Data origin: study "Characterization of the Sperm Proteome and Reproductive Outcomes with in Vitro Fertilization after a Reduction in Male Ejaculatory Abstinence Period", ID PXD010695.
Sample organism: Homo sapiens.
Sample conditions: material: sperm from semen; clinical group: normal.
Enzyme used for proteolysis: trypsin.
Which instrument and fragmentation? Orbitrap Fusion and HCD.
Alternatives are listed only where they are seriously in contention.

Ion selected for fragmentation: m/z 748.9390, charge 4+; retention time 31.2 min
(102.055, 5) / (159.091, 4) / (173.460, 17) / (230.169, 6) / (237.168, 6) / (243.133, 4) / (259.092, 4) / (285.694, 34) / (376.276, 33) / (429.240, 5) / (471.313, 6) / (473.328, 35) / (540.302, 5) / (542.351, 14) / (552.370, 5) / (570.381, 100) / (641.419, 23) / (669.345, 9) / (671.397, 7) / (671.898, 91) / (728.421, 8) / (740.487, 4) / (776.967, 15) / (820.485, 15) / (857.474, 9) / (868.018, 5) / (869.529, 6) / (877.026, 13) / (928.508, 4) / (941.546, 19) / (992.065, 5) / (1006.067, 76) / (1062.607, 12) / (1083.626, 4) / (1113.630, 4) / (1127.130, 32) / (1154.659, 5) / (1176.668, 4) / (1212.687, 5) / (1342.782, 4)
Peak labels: 376.276 [y1] | 473.328 [y2] | 237.168 [y2++] | 570.381 [y3] | 285.694 [y3++] | 641.419 [y4] | 740.487 [y5] | 869.529 [y6] | 471.313 [b3] | 542.351 [b4] | 857.474 [b6] | 928.508 [b7] | 1342.782 [b9] | 671.898 [b9++] | 776.967 [b11++] | 820.485 [b12++] | 877.026 [b13++] | 941.546 [b14++] | 1006.067 [b15++] | 1062.607 [b16++] | 1127.130 [b17++] | 1176.668 [b18++] | 552.370 [y3-H2O] | 868.018 [b13-H2O++] | 243.133 [int IE] | 259.092 [int EE] | 540.302 [int PLSIE] | 669.345 [int PLSIEE] | 102.055 [immonium E] | 159.091 [immonium W] | 230.169 [whole tag]
Peptide: [+229.1629]-AAVAWEAGK[+229.1629]PLSIEEIEVAPPK[+229.1629] 99%
Elemental formula: C130[13C]12H229N28[15N]3O38
Calculated monoisotopic mass: 2991.7253 Da
Precursor mass error: +0.5 ppm
Matched intensity: 91%
Backbone bonds with an ion: 16 of 21
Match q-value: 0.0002
Source protein: Alcohol dehydrogenase class-3 (ADH5, P11766)
Position in protein: 10-31
Protein's organism: Homo sapiens
Residues whose order the peaks leave open: A1-V3, W5-E6, G8-K9, P10-L11